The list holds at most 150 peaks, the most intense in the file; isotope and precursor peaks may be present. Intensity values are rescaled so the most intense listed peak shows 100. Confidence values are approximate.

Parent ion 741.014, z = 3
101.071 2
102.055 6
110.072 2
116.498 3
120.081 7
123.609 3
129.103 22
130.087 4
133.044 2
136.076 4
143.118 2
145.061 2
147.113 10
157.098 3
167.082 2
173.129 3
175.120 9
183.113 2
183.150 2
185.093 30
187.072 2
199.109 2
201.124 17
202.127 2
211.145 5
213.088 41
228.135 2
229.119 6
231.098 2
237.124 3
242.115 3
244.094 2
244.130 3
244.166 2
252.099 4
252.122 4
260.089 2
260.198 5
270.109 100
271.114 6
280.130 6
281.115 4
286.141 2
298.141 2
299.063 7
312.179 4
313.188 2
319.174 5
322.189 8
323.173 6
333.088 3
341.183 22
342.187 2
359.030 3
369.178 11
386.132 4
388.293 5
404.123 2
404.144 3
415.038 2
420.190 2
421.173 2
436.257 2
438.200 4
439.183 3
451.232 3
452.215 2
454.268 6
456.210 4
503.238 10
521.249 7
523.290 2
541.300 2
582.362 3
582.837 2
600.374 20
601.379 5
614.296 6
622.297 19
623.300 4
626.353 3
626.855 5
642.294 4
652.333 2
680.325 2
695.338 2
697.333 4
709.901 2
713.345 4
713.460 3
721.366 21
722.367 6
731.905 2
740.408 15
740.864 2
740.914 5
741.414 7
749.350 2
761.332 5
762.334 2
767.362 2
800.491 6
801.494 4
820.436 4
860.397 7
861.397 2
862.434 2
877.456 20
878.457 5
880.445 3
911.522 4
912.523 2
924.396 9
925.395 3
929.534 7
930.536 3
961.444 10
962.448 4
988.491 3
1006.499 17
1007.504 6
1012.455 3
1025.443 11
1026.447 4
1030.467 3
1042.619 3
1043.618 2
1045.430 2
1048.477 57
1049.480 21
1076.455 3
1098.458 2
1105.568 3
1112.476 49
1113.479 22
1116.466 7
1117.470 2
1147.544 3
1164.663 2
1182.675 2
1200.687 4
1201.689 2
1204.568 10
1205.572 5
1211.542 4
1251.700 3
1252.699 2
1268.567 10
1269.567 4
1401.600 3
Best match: GDSGSPLVC[Carbamidomethyl]GDAVEGVVTW[Oxidation]GSR (high)
Theoretical neutral mass: 2220.0117 Da
Intensity explained: 18%
Bond coverage: 13 of 21
Taxon: Mus musculus
Observed mass: 2220.020 Da
Peaks accounted for: E immonium 102.055, C(cam) immonium 133.044, a(2) 145.061, y(1) 175.120, y(4)-H2O++ 252.122, b(3) 260.089, y(3) 319.174, b(5)-H2O 386.132, b(5) 404.144, y(4)-H2O 503.238, y(4) 521.249, y(5) 622.297, y(5) M+1 623.300, b(8)-H2O 695.338, b(8) 713.345, y(6) 721.366, y(6) M+1 722.367, y(7) 820.436, y(8) 877.456, y(8) M+1 878.457, y(9)-H2O 988.491, y(9) 1006.499, y(9) M+1 1007.504, b(11) 1045.430, b(12)-H2O 1098.458, y(10) 1105.568, b(12) 1116.466, b(12) M+1 1117.470, b(15) 1401.600

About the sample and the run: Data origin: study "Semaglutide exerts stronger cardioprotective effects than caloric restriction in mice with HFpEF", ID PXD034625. In terms of species, the sample is from Mus musculus. Sample conditions: material: blood plasma. Protein digestion was performed with trypsin. Acquired with HCD fragmentation.